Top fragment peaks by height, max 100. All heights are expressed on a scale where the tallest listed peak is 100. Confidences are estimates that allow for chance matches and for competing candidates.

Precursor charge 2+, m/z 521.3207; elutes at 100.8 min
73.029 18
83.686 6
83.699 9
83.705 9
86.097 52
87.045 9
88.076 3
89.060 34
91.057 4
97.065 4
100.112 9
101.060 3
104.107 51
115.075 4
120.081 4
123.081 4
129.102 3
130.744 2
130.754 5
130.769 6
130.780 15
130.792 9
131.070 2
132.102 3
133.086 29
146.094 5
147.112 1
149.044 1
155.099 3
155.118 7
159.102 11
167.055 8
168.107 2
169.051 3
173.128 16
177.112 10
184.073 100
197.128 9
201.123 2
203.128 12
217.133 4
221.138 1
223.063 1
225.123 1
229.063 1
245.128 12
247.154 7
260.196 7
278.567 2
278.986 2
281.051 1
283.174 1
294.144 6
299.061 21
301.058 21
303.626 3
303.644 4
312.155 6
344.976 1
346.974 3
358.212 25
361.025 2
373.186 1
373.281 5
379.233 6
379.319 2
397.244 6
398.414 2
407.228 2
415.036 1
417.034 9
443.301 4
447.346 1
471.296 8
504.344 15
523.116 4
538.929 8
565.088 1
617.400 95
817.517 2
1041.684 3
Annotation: 147.112 [y1 +K]; 260.196 [y2 +L]; 373.281 [y3 +L]; 617.400 [y5 +PF]; 817.517 [y7 +SI]; 225.123 [b2 +(-17.03)-QI]; 312.155 [b3 +S]; 129.102 [y1-H2O]; 294.144 [b3-H2O]; 407.228 [b4-H2O]; 197.128 [a2]; 358.212 [int IPF]; 471.296 [int IPFL]; 86.097 [L/I immonium]; 120.081 [F immonium]
Sequence: (-17.03)-QISIPFLLK (prob. 0.99)
Formula: C52H84N10O12
Calculated monoisotopic mass: 1040.6270 Da
Mass error: -0.2 ppm
Cleavages seen: 6 of 8
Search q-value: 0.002
Species: Homo sapiens
Order taken from the database: Q1-I2, P5-F6

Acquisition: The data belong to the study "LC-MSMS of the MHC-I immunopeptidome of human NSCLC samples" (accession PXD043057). The biological source of the sample is Homo sapiens. Conditions of this sample: material: lung tumor tissue; clinical group: non-small cell lung carcinoma; extract: MHC class I immunoprecipitation (W6/32), eluted peptides. Take into account that no protease digestion was applied to these peptides. Data were collected on orbitrap.